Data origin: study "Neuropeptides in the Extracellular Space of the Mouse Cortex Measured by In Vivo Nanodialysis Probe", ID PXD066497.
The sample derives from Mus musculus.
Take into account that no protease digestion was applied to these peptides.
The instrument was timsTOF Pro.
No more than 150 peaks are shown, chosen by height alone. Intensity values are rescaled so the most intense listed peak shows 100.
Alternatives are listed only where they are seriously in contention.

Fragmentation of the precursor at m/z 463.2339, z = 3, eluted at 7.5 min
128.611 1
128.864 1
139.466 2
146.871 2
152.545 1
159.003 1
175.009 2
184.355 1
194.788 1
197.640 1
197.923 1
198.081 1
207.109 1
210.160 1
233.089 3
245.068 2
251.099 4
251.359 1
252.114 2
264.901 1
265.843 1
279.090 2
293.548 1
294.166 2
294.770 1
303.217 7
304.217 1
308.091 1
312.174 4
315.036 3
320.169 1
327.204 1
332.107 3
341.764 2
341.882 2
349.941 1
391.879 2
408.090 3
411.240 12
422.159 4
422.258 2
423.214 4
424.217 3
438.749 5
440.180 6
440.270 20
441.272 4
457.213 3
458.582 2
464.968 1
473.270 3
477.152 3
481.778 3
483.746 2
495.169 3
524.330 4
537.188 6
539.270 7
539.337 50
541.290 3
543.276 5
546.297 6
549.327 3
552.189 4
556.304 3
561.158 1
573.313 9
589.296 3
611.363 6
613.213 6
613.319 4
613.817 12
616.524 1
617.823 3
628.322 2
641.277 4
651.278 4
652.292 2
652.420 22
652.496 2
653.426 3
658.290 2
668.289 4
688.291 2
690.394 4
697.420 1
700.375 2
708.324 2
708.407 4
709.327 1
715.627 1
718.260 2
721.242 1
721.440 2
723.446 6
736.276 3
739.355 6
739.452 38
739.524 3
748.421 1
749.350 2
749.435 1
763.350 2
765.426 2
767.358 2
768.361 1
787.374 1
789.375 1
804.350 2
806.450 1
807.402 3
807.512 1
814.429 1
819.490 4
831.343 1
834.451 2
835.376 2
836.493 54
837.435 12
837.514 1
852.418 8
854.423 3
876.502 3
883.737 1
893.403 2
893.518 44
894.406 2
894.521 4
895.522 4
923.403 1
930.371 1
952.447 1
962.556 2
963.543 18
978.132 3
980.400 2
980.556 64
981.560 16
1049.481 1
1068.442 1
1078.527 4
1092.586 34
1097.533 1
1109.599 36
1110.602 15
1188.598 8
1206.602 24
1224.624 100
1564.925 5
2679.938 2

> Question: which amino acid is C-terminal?
K, lysine.

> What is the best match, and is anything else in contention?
{"YDESGPSIVHRK": "high, 99%"}

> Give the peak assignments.
y_3 +HRK at 440.270 | y_4 +V at 539.337 | y_5 +I at 652.420 | y_6 +S at 739.452 | y_8 +GP at 893.518 | y_9 +S at 980.556 | y_10 +E at 1109.599 | y_11 +D at 1224.624 | b_4 at 495.169 | b_5 +G at 552.189 | b_7 +PS at 736.276 | y_3-H2O at 422.258 | y_6-H2O at 721.440 | y_8-NH3 at 876.502 | y_8-NH3++ at 438.749 | y_9-H2O++ at 481.778 | y_10-H2O++ at 546.297 | b_7-H2O at 718.260 | b_8-H2O at 831.343 | a_2 at 251.099 | internal HR at 294.166 | internal DES at 332.107 | y_3 iso1 at 441.272 | y_5 iso1 at 653.426 | y_8 iso1 at 894.521 | y_8 iso2 at 895.522 | y_9 iso1 at 981.560 | y_10 iso1 at 1110.602